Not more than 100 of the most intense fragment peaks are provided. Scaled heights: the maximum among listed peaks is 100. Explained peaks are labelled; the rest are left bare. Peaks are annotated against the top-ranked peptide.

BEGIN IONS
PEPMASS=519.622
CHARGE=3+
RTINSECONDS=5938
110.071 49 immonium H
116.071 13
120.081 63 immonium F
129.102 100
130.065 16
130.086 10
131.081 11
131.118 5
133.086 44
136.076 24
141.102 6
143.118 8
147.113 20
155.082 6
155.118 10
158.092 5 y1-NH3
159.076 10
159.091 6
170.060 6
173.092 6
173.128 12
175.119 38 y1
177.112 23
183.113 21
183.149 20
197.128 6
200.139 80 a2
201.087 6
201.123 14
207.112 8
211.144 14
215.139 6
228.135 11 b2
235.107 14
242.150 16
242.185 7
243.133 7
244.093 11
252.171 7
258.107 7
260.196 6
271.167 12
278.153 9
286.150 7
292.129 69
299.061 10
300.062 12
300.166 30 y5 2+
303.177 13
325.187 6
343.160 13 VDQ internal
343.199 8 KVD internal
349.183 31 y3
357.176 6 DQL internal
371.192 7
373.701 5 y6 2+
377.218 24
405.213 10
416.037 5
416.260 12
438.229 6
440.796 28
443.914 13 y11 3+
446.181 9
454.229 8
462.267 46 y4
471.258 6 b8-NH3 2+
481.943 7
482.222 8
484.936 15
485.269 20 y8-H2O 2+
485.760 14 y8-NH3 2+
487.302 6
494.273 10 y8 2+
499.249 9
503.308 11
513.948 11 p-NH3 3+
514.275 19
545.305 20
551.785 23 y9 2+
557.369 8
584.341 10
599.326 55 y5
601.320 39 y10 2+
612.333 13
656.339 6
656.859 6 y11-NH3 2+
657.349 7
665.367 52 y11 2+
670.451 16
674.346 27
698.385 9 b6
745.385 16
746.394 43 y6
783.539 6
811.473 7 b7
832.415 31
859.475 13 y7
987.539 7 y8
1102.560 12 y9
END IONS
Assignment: NLKVDQLFHLSSR (prob. 0.99)
Mods: none
Monoisotopic mass: 1555.8471 Da
Explained intensity: 42%
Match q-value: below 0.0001
Source protein: Non-receptor tyrosine-protein kinase TNK1 (TNK1, Q13470)
Position in protein: 627-639
Species: Homo sapiens
Measured neutral mass: 1555.844 Da

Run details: Species listed for the study: Homo sapiens and Mus musculus. Cleaved with trypsin. The data come from Q Exactive.